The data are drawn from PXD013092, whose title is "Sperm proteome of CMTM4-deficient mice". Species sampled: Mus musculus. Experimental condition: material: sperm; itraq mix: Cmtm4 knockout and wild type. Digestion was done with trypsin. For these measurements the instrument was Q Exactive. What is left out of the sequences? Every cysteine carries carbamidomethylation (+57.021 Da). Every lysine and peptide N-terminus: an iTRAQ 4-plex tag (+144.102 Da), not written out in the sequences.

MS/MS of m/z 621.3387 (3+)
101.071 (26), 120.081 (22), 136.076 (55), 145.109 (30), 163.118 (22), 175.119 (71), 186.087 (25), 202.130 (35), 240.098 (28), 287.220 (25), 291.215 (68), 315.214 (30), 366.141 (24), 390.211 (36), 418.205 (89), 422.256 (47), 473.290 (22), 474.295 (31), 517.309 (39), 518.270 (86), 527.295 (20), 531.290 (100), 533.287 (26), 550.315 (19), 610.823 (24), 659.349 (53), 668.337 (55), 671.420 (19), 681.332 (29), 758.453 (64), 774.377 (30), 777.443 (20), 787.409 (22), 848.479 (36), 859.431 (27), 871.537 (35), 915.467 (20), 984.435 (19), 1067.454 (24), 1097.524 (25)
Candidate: DSAIQQQVANLQMK
Probability: 0.99
Theoretical neutral mass: 1860.9971 Da | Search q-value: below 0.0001 | Source protein: Cytoplasmic dynein 1 heavy chain 1 (Dync1h1, Q9JHU4) | Protein positions: 1227-1240 | Observed mass: 1860.994 Da
Fragment annotation: 291.215 y1+ | 422.256 y2+ | 550.315 y3+ | 777.443 y5+ | 848.479 y6+ | 418.205 b3+ | 531.290 b4+ | 659.349 b5+ | 787.409 b6+ | 915.467 b7+ | 533.287 y3-NH3+ | 390.211 a3+ | 101.071 immonium Q | 145.109 whole tag